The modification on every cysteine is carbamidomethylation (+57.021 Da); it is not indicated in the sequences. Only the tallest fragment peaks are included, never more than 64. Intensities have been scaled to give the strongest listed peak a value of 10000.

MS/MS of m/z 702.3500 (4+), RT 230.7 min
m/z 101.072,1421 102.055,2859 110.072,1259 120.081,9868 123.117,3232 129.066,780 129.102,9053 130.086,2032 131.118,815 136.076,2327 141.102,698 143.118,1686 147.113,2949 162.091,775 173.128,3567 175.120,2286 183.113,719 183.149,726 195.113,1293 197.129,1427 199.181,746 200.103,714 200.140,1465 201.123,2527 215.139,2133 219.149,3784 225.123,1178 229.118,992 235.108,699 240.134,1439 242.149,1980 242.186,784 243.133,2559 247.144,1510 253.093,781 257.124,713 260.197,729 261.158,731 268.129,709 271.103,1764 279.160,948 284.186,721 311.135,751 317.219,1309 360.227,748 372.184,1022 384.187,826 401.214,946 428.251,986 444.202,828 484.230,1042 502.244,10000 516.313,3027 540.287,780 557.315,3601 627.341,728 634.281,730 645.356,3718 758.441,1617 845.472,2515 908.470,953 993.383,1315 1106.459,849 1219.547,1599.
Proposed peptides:
* KQDFDEDDILKELEELSLEAQGIK selected as M+1 (confidence 0.90)
Elemental formula: C122H197N29O46
From protein: Eukaryotic translation initiation factor 5B (EIF5B, O60841)
Position in protein: 50-73
Organism: Homo sapiens
Measured neutral mass: 2805.371 Da (M+1 peak)
Peak labels: 101.07 Q immonium | 102.06 E immonium | 120.08 b2-18^2 | 129.10 y1-18 | 130.09 y1-17 | 147.11 y1 | 240.13 b2-17 | 242.19 y2-18 | 257.12 internal AQG | 260.20 y2 | 317.22 y3 | 372.18 b3 | 428.25 y4-17 | 516.31 y5 | 627.34 y6-18 | 634.28 b5 | 645.36 y6 | 758.44 y7 | 845.47 y8 | 993.38 b8 | 1106.46 b9 | 1219.55 b10

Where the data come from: Taxonomy: Homo sapiens. Conditions of this sample: strain: HUVEC (primary human umbilical vein endothelial cells); material: endothelial cells; extract: cytoplasmic protein fraction; treatment: untreated control; method: Q Exactive, data-dependent acquisition, label-free. Proteolytic enzyme: trypsin. Note that fragmentation was by HCD.